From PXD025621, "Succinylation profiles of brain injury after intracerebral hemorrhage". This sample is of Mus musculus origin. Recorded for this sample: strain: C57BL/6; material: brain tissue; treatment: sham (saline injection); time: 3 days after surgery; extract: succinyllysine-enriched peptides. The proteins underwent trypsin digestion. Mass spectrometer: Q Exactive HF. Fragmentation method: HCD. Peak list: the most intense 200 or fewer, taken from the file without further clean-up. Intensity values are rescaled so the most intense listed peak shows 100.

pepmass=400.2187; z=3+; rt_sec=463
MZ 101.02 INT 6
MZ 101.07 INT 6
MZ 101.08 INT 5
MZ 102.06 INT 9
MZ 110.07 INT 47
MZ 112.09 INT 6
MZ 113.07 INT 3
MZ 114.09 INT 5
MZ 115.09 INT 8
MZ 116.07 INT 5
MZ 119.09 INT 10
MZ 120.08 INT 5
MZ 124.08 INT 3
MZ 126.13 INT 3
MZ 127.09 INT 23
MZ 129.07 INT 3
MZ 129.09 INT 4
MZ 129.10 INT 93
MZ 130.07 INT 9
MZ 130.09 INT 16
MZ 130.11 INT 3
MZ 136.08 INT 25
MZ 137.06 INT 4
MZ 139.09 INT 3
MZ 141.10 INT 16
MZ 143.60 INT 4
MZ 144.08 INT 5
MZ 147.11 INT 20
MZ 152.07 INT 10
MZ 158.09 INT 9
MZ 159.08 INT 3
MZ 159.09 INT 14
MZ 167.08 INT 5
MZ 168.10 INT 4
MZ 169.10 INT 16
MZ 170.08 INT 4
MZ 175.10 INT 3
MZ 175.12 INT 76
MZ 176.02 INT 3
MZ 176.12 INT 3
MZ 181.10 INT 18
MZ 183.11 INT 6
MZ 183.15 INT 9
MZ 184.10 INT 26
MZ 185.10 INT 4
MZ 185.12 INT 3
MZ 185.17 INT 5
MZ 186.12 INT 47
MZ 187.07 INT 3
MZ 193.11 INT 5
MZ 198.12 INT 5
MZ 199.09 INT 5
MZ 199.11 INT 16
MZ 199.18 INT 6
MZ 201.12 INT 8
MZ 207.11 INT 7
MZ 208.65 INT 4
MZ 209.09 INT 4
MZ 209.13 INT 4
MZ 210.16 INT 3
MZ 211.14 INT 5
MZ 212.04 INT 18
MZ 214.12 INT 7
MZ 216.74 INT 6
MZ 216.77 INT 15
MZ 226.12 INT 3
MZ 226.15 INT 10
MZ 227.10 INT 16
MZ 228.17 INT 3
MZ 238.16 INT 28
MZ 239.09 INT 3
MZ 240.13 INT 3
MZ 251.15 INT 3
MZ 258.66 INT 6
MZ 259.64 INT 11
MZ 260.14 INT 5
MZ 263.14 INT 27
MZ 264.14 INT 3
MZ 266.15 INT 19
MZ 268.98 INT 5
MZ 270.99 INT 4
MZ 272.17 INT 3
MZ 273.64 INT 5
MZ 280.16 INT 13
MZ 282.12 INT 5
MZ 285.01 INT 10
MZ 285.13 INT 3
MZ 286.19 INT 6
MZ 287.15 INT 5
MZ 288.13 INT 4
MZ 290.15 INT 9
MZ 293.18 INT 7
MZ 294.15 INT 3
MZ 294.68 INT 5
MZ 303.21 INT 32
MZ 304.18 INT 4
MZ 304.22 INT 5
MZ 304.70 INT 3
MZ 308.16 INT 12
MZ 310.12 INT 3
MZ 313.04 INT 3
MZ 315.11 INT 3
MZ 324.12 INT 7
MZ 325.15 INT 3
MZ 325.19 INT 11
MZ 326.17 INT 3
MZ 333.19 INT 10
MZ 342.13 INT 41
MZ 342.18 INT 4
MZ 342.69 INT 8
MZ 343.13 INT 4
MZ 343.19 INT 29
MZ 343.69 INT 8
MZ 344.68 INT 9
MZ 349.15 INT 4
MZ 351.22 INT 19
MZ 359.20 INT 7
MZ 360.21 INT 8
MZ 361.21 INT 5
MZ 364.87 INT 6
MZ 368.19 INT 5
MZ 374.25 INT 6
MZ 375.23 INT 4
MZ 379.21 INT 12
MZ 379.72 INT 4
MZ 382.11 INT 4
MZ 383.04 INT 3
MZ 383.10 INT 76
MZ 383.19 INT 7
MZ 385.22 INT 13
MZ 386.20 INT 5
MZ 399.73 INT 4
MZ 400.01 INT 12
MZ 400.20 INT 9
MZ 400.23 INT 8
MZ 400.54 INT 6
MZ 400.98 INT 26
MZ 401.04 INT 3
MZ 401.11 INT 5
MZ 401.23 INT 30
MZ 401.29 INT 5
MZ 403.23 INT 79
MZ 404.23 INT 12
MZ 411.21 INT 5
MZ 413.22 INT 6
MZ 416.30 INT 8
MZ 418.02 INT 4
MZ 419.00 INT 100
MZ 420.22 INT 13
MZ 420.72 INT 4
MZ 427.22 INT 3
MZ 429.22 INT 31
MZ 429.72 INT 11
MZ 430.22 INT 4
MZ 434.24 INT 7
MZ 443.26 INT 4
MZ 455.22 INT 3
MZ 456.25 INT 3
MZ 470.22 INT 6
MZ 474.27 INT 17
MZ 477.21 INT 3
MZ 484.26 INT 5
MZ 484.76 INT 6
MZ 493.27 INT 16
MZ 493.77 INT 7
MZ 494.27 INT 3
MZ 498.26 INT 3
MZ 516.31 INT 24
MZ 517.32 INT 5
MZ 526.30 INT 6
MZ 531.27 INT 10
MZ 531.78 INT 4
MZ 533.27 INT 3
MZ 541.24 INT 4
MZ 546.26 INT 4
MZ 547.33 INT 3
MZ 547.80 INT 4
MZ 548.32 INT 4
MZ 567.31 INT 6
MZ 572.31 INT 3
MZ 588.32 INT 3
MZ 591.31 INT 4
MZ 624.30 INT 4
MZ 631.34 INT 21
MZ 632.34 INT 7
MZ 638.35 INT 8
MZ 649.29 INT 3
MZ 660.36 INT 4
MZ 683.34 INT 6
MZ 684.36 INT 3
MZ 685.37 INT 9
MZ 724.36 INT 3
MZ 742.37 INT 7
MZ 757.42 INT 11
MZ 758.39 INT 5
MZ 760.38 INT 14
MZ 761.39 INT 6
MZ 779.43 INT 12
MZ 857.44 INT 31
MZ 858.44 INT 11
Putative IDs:
#1 NVKPEDIK[Succinyl]R (confidence 99%)
Modifications: succinylation on K8 | Molecular formula: C51H87N15O18 | Theoretical neutral mass: 1197.6354 Da | Precursor error: -0.9 ppm | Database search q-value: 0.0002 | Residues whose order the peaks leave open: N1-V2
Peaks accounted for:
102.06 → imm(E)
112.09 → imm(R-NH3)
158.09 → y1-NH3
175.12 → y1
176.12 → y1 isotope
186.12 → a2
214.12 → b2
258.66 → y3²⁺
324.12 → PED-H2O internal
325.19 → b3-NH3
342.13 → PED internal
343.13 → PED internal isotope
385.22 → y2-H2O
386.20 → y2-NH3
403.23 → y2
404.23 → y2 isotope
420.22 → y6-H2O²⁺
420.72 → y6-H2O²⁺ isotope
429.22 → y6²⁺
429.72 → y6²⁺ isotope
430.22 → y6²⁺ 2nd isotope
470.22 → KPED internal
484.26 → y7-H2O²⁺
484.76 → y7-NH3²⁺
493.27 → y7²⁺
493.77 → y7²⁺ isotope
494.27 → y7²⁺ 2nd isotope
516.31 → y3
517.32 → y3 isotope
631.34 → y4
632.34 → y4 isotope
683.34 → b6
742.37 → y5-H2O
760.38 → y5
761.39 → y5 isotope
857.44 → y6
858.44 → y6 isotope